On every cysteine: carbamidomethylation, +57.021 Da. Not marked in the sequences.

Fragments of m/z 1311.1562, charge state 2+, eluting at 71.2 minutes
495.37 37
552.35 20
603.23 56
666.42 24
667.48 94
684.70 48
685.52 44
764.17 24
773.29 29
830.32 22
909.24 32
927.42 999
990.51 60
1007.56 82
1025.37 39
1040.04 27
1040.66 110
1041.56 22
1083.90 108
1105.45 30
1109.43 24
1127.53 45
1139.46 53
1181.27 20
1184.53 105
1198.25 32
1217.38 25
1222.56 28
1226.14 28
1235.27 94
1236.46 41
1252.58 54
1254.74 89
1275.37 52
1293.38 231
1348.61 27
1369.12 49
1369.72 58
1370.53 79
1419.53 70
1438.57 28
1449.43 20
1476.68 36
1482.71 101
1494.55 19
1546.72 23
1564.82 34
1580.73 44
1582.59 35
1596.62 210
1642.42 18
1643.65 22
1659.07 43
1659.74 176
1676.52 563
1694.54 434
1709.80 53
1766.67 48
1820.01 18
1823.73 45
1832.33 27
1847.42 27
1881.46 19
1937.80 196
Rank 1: GGGGGGIGGNGGGGINLGGAGSLPGGLGLGDGGK [strong]
Modified residues: none; Share of listed intensity explained: 47%; Measured neutral mass: 2620.298 Da; Specificity: one end was not made by the enzyme; Order not shown by the fragments: G1-I7, G8-N10, G18-A20, G26-L27, G28-K34
Peaks accounted for:
- 603.23: y7
- 773.29: y9
- 830.32: y10
- 927.42: y11
- 1040.66: y12
- 1127.53: y13
- 1184.53: y14
- 1369.72: y17
- 1482.71: y18
- 1596.62: y19
- 1709.80: y20
- 1937.80: y24
- 1083.90: y27^2
- 1025.37: b15
- 1139.46: b16
- 1252.58: b17
- 1494.55: b21
- 1109.43: y13-18
- 1007.56: b15-18
- 1348.61: b19-18
- 1419.53: b20-18
- 1476.68: b21-18
- 1041.56: y12 M+1

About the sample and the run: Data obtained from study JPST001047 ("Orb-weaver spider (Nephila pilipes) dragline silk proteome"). Organism of origin: Nephila pilipes. Conditions of this sample: material: dragline silk. The protein sample was treated with trypsin for digestion. Note that the instrument was LTQ Orbitrap. Fragment m/z values are accurate only to about 0.5.